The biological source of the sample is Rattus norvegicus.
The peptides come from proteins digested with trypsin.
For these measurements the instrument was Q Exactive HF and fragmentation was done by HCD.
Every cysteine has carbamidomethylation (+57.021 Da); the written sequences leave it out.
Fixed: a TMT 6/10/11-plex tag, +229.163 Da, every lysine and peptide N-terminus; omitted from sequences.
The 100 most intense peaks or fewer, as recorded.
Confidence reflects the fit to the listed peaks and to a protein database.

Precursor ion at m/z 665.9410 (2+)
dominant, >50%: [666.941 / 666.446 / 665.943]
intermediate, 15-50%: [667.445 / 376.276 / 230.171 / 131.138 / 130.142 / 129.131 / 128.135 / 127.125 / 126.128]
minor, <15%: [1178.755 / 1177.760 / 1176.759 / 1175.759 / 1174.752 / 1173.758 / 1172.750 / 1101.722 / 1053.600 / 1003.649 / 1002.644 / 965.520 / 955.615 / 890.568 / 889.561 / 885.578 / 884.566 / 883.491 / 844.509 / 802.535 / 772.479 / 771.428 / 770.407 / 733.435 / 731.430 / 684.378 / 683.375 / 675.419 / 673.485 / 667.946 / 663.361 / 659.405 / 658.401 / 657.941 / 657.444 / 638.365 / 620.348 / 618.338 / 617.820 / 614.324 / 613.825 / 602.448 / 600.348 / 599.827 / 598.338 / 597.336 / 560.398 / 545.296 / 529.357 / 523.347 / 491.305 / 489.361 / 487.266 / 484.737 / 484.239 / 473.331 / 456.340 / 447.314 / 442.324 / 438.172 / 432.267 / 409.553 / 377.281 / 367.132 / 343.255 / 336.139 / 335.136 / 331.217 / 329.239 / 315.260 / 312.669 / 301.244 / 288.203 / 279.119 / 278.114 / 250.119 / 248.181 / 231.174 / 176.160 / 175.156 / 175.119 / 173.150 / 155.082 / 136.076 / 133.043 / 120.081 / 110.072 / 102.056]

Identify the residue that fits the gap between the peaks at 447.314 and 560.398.
Gap: 113.084 | Match: leucine or isoleucine (L/I) | Residue mass: 113.084

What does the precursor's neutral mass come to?
1329.867 Da, i.e. (m/z − 1.00728) × 2.

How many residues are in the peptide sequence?
A total of 8 residues.

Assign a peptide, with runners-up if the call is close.
VLSELLAK - 0.99

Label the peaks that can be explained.
p 2+: 665.94
p 2+ isotope: 666.45
reporter: 130.14
whole tag: 230.17
reporter: 128.14
reporter: 126.13
reporter: 127.13
reporter: 131.14
reporter: 129.13
y1: 376.28
b1: 329.24
y7: 1002.64
y2: 447.31
b4: 658.40
a1: 301.24
y6: 889.56
b2: 442.32
y3: 560.40
b6: 884.57
y7 isotope: 1003.65
y1 isotope: 377.28
y4: 673.49
b7: 955.62
y6 isotope: 890.57
whole tag isotope: 231.17
b3: 529.36
b4 isotope: 659.41
y5: 802.54
immonium E: 102.06

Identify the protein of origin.
Laminin subunit gamma 3 (Lamc3, A0ABK0LIN4), residues 1548 to 1555.